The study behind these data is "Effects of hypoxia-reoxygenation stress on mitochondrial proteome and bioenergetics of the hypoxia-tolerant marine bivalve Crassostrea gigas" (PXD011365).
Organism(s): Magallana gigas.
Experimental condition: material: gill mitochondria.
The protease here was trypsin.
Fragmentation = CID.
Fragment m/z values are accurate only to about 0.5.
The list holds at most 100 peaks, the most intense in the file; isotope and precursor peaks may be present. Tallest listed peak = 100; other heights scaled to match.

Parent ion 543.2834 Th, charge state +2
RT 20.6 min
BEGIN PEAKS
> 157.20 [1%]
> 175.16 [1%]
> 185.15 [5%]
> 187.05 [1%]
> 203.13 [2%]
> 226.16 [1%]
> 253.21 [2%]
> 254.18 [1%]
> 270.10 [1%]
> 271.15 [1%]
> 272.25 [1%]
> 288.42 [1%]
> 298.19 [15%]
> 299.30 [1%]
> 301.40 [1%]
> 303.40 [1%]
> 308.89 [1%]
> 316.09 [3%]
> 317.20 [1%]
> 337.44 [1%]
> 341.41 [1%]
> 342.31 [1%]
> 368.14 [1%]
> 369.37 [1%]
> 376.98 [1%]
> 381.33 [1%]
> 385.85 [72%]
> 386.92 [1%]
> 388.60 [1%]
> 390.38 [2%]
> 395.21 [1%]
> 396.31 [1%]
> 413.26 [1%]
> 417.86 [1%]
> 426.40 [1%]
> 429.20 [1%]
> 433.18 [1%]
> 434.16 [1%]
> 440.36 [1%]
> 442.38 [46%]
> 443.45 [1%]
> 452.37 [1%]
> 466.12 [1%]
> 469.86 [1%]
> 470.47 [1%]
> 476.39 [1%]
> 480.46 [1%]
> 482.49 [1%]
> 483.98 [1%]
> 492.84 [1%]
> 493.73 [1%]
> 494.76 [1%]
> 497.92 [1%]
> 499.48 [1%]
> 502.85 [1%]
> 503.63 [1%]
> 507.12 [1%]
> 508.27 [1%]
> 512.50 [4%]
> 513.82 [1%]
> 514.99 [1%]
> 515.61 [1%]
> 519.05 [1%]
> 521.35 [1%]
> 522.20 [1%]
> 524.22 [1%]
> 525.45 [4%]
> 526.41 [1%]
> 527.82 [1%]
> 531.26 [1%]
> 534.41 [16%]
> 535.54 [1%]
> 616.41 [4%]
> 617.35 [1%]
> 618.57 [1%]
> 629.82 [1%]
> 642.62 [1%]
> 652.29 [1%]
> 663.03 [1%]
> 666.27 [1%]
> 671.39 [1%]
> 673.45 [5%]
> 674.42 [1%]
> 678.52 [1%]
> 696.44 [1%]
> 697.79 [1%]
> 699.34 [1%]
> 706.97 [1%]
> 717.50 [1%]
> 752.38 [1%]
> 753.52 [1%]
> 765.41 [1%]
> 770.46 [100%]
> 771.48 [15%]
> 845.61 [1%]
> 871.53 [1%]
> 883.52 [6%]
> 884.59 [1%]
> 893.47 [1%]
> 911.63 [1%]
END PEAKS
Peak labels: 185.15 b2-H2O, 298.19 b3-H2O, 316.09 b3, 385.85 y7²⁺, 442.38 y8²⁺, 534.41 prec-H2O²⁺, 616.41 y5, 617.35 y5 13C, 673.45 y6, 674.42 y6 13C, 770.46 y7, 771.48 y7 13C
Peptide call: TTLPGPESQR, probability 99%
Chemical formula: C45H76N14O17 | Explained intensity: 86% | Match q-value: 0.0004 | Protein's organism: Magallana gigas | Precursor neutral mass: 1084.552 Da | Stretches of unproven order: P6-R10